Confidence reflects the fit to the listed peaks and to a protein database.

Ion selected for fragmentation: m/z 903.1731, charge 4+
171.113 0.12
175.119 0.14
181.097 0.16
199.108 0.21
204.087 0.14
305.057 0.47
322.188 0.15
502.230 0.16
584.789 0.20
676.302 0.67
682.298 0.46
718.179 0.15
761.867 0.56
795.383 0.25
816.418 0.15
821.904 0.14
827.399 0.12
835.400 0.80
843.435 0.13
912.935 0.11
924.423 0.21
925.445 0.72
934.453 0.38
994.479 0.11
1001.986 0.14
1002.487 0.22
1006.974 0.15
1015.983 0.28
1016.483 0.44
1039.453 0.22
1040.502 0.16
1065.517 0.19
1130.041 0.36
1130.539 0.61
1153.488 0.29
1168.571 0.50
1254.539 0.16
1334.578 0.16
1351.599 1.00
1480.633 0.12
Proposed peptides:
  (+27.99)-KLC(+57.02)MAALSHQPQEFPTYVEPTNDEIC(+57.02)EAFR: 65%
  KLC(+57.02)MAALS(+27.99)HQPQEFPTYVEPTNDEIC(+57.02)EAFR: 5%
Neutral mass: 3608.663 Da
Marked peaks (top candidate): 175.119 (y1+), 322.188 (y2+), 682.298 (y5+), 795.383 (y6+), 924.423 (y7+), 1039.453 (y8+), 1153.488 (y9+), 1254.539 (y10+), 1351.599 (y11+), 676.302 (y11++), 1480.633 (y12+), 816.418 (b7+), 1040.502 (b9+), 1168.571 (b10+), 584.789 (b10++), 761.867 (b13++), 835.400 (b14++), 934.453 (b16++), 1015.983 (b17++), 1065.517 (b18++), 1130.041 (b19++), 1334.578 (y11-NH3+), 925.445 (b16-H2O++), 1006.974 (b17-H2O++), 171.113 (int PT-CO), 181.097 (int PT-H2O), 199.108 (int PT), 502.230 (int PQEF), 1016.483 (b17++ isotope), 1130.539 (b19++ isotope)

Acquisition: The sample analysed here came from Mus musculus. The sample: material: cerebrospinal fluid. The digestion used trypsin. The instrument was Q Exactive HF, and the fragmentation method was HCD.